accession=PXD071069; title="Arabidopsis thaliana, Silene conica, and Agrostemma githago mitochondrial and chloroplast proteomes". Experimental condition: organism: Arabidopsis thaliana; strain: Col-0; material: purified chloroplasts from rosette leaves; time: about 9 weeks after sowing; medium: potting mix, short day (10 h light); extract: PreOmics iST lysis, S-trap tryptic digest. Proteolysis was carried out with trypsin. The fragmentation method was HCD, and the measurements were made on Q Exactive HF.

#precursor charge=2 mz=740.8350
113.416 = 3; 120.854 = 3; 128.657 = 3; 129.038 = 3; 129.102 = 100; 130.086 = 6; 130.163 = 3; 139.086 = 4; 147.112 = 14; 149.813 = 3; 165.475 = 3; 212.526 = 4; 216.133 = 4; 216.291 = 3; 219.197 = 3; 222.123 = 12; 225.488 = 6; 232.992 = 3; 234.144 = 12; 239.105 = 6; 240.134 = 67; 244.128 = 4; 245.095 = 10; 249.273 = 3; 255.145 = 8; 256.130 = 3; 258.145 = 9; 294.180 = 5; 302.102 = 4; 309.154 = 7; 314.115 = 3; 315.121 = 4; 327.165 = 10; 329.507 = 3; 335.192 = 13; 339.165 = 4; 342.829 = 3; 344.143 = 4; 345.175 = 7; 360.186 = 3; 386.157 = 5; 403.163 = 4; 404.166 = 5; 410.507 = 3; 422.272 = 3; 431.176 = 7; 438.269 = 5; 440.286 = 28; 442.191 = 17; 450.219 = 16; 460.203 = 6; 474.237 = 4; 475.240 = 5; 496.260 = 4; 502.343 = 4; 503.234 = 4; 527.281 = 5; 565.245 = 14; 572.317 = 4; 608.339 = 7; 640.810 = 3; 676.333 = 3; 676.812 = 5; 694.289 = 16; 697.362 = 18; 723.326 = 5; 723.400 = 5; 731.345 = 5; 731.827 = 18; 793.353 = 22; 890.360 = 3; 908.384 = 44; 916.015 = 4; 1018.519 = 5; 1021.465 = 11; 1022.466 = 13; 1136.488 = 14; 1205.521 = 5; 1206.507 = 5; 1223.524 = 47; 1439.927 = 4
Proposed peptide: EKSDIDVEDDTSK
ID confidence: 99%
Modified residues: none
Calculated monoisotopic mass: 1479.6577 Da
Matched intensity: 65%
Backbone bonds with an ion: 11 of 12
Precursor neutral mass: 1479.655 Da
Order not shown by the fragments: E1-K2
Ions assigned: 147.112 (y(1)), 234.144 (y(2)), 335.192 (y(3)), 450.219 (y(4)), 565.245 (y(5)), 694.289 (y(6)), 793.353 (y(7)), 908.384 (y(8)), 1021.465 (y(9)), 1136.488 (y(10)), 1223.524 (y(11)), 258.145 (b(2)), 345.175 (b(3)), 460.203 (b(4)), 129.102 (y(1)-H2O), 130.086 (y(1)-NH3), 216.133 (y(2)-H2O), 1205.521 (y(11)-H2O), 1206.507 (y(11)-NH3), 240.134 (b(2)-H2O), 327.165 (b(3)-H2O), 442.191 (b(4)-H2O), 731.827 (parent-H2O²⁺), 344.143 (internal-DID), 431.176 (internal-SDID), 1022.466 (y(9) 13C)